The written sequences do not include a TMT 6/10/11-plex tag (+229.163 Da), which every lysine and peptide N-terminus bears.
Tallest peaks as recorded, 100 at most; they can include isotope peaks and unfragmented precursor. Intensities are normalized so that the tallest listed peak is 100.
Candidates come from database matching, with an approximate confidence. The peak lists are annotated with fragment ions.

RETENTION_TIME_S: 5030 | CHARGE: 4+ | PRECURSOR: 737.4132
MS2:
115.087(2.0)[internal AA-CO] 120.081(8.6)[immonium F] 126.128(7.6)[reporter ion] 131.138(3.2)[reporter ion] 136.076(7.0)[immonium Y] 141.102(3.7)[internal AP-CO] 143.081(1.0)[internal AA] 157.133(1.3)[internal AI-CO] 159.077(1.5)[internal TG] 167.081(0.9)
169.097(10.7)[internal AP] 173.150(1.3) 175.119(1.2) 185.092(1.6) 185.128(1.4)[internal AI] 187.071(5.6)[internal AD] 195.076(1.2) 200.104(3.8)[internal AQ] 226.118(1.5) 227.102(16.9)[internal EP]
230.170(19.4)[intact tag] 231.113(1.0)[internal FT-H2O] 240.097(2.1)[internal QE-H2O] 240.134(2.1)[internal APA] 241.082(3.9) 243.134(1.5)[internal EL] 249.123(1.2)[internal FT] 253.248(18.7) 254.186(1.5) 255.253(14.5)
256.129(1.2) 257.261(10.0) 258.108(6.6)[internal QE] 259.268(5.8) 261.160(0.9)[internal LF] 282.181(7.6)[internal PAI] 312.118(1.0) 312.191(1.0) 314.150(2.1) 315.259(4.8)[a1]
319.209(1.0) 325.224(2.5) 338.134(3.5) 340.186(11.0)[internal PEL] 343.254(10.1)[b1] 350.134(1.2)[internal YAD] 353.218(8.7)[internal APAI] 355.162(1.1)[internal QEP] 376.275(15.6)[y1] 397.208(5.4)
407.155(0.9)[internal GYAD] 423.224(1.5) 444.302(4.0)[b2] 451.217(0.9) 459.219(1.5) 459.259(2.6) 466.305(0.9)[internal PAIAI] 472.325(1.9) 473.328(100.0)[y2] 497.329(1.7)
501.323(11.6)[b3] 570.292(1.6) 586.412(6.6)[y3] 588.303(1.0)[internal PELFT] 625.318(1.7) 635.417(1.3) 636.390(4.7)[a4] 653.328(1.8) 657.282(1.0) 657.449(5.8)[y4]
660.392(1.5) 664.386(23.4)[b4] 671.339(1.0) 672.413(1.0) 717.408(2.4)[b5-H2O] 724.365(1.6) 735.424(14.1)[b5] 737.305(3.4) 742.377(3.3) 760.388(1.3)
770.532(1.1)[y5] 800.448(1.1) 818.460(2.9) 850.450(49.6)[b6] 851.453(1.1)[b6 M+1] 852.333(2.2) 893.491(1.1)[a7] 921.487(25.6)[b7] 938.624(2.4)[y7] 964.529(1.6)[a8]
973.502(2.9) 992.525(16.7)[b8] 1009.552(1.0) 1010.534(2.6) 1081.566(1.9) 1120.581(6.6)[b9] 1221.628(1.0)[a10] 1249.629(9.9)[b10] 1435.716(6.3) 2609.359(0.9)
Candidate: ITGYADAAQEPELFTTAPAIAIPK
P(correct): 99%
Modifications: only the fixed ones
Precursor error: +2.8 ppm
Intensity explained: 78%
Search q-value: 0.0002
Order taken from the database: P11-A17, P18-A19

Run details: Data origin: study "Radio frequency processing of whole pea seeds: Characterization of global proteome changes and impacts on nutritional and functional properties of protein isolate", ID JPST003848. Source organism: Lathyrus oleraceus subsp. oleraceus. Digestion: trypsin. MS used: Q Exactive.